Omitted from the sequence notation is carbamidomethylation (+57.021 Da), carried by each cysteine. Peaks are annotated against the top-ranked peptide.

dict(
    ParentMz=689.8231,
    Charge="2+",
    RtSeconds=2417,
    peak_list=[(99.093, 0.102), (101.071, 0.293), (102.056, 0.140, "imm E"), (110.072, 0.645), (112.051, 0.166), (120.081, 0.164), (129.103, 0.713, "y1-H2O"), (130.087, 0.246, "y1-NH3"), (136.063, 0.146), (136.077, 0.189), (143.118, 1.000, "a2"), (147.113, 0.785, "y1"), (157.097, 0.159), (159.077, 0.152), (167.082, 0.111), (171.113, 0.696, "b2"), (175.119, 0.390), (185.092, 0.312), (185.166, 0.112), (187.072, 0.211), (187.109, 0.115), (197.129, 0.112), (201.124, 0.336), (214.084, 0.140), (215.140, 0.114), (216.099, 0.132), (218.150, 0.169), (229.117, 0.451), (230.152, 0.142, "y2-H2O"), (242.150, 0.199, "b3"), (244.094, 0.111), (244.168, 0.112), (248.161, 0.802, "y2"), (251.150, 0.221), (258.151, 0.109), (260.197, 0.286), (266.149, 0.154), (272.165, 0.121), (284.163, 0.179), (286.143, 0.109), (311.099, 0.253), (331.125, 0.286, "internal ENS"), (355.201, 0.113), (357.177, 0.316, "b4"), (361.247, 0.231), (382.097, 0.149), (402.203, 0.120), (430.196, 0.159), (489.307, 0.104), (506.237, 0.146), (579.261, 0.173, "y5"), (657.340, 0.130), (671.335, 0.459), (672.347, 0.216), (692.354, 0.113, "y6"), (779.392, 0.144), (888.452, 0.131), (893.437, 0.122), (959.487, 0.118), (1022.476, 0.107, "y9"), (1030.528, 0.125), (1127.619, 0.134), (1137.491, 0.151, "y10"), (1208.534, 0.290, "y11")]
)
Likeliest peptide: AVADENSLSDETK
Est. probability: 0.99
Alternatives: none found
Monoisotopic mass: 1377.6260 Da
Precursor mass error: +4.1 ppm
Explained intensity: 41%
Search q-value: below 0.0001
Source protein: EGF-like domain-containing protein (C23H4.8, Q564Y0)
Residues the ladder does not order: A1-V2, E5-S7, S9-E11

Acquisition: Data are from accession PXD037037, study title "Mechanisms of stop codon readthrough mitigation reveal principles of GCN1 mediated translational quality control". Organisms in this study: Caenorhabditis elegans and Homo sapiens. Peptides were generated by digestion with trypsin. Instrument: Q Exactive HF, HCD.